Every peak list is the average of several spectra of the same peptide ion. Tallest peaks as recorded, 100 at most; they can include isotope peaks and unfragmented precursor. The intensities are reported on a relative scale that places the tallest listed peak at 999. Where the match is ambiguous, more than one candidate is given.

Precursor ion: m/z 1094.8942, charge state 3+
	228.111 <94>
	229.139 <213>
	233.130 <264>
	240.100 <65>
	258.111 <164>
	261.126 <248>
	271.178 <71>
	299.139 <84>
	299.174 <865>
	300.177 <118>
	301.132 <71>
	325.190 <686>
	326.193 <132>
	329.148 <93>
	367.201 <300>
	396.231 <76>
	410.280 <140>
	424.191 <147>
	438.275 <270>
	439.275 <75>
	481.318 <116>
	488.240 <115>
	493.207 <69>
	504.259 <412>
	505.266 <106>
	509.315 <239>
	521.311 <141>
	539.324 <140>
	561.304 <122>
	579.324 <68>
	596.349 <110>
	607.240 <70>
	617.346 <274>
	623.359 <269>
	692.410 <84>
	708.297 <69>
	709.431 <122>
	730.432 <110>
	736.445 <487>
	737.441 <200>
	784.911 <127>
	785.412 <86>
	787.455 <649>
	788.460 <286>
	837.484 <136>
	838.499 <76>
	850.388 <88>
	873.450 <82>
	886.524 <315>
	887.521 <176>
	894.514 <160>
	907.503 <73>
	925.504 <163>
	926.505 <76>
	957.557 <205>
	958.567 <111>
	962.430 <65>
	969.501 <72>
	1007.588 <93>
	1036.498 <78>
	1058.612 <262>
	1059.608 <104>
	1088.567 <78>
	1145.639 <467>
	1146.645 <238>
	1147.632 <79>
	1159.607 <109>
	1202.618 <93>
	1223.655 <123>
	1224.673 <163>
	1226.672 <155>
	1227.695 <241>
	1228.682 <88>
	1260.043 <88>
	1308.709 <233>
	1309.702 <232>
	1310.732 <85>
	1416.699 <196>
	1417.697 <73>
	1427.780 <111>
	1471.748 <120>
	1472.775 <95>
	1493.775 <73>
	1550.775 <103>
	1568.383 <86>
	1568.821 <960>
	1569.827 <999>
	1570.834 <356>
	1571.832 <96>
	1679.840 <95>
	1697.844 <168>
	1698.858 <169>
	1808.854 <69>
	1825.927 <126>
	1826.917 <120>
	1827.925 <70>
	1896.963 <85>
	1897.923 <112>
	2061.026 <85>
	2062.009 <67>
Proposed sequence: (+57.02)-IGAPLNITGLTDYAQEPYYSTAVGLLHYGK (very strong)
Chemical formula: C151H228N36O46
Bond coverage: 24 of 29
Protein: Cell division protein FtsA (ftsA, P0ABH0)
Residues: 358-387
Fragment matches: 233.130 internal PY-CO, 240.100 internal QE-H2O, 258.111 internal QE, 261.126 internal PY, 271.178 a3, 299.174 b3, 300.177 b3 M+1, 301.132 internal HY, 325.190 internal PLN, 326.193 internal PLN M+1, 329.148 internal AQE, 367.201 y3, 396.231 b4, 424.191 internal PYY, 438.275 internal PLNI, 439.275 internal PLNI M+1, 481.318 a5, 504.259 y4, 505.266 y4 M+1, 509.315 b5, 539.324 internal PLNIT, 596.349 internal PLNITG, 617.346 y5, 623.359 b6, 730.432 y6, 736.445 b7, 737.441 b7 M+1, 784.911 y14^2+, 785.412 y14^2+ M+1, 787.455 y7, 788.460 y7 M+1, 837.484 b8, 838.499 b8 M+1, 886.524 y8, 887.521 y8 M+1, 894.514 b9, 957.557 y9, 958.567 y9 M+1, 1007.588 b10, 1058.612 y10, 1059.608 y10 M+1, 1145.639 y11, 1146.645 y11 M+1, 1147.632 y11 M+2, 1223.655 b12, 1224.673 b12 M+1, 1308.709 y12, 1309.702 y12 M+1, 1471.748 y13, 1472.775 y13 M+1, 1568.821 y14, 1569.827 y14 M+1, 1570.834 y14 M+2, 1571.832 y14 M+3, 1679.840 y15-H2O, 1697.844 y15, 1698.858 y15 M+1, 1825.927 y16, 1826.917 y16 M+1, 1827.925 y16 M+2, 1896.963 y17

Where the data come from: The sample derives from Escherichia coli. Precursor fragmentation: HCD.